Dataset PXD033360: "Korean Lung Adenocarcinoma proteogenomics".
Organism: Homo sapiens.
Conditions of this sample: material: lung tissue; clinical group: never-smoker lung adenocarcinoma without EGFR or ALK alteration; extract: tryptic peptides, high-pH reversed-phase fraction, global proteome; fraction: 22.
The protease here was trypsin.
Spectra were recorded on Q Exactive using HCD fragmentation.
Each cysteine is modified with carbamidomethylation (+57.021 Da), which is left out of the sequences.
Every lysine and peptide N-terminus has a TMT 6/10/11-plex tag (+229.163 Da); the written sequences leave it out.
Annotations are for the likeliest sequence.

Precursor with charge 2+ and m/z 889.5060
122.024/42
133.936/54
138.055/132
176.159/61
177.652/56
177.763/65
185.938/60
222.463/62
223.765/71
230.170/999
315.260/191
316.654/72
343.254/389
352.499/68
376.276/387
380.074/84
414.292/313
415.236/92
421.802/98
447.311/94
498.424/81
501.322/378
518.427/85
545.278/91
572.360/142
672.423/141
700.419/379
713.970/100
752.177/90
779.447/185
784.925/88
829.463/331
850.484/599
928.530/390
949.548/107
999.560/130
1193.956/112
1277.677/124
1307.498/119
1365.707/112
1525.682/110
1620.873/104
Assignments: 376.276 (y1 +K) | 447.311 (y2 +A) | 779.447 (y6) | 850.484 (y7 +A) | 949.548 (y8 +V) | 1277.677 (y11 +AQE) | 343.254 (b1 +L) | 414.292 (b2 +A) | 501.322 (b3 +S) | 572.360 (b4 +A) | 700.419 (b5 +Q) | 829.463 (b6 +E) | 928.530 (b7 +V) | 999.560 (b8 +A) | 315.260 (a1) | 672.423 (a5) | 230.170 (cleaved tag)
Match: LASAQEVAGSTSAK
Match probability: 99%
Modified residues: only the fixed ones
Error: -0.7 ppm
Matched intensity: 71%
From protein: UPF0688 protein C1orf174 (C1orf174, Q8IYL3)
Location: 26-39
Observed mass: 1776.997 Da
Order not shown by the fragments: G9-S12